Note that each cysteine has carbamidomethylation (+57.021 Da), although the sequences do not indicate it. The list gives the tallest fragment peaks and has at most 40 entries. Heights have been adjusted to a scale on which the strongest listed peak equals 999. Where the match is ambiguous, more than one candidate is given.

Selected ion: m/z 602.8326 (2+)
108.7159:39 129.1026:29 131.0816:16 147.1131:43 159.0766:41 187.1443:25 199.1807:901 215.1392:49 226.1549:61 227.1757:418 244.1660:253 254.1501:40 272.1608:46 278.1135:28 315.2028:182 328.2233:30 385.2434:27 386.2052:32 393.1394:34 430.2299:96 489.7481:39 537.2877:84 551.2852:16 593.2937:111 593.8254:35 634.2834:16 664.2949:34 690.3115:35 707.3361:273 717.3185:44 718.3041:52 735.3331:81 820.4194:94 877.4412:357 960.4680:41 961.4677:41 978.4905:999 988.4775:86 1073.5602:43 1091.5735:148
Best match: ILTGLNYDAPK (prob. 0.99)
Modifications: none
Explained intensity: 92%
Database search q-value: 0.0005
Species: Gallus gallus
Order not shown by the fragments: none
Peak annotations: 978.4905 = y9, 199.1807 = a2, 227.1757 = b2, 877.4412 = y8, 707.3361 = y6, 244.1660 = y2, 315.2028 = y3, 1091.5735 = y10, 593.2937 = y5, 430.2299 = y4, 820.4194 = y7, 537.2877 = y10-18^2, 226.1549 = y2-18, 215.1392 = internal LT, 272.1608 = internal LTG, 1073.5602 = y10-18, 147.1131 = y1, 961.4677 = y9-17, 159.0766 = internal TG, 254.1501 = internal LTG-18, 489.7481 = y9^2, 690.3115 = y6-17, 593.8254 = parent-18^2, 393.1394 = internal NYD, 386.2052 = internal TGLN, 328.2233 = b3, 129.1026 = y1-18, 278.1135 = internal NY, 385.2434 = b4, 187.1443 = internal LT-28, 131.0816 = internal TG-28

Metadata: The sample: organism: Gallus gallus; fraction: high-pH fraction 7. Proteolysis: trypsin. Fragmentation: HCD; instrument: Q Exactive.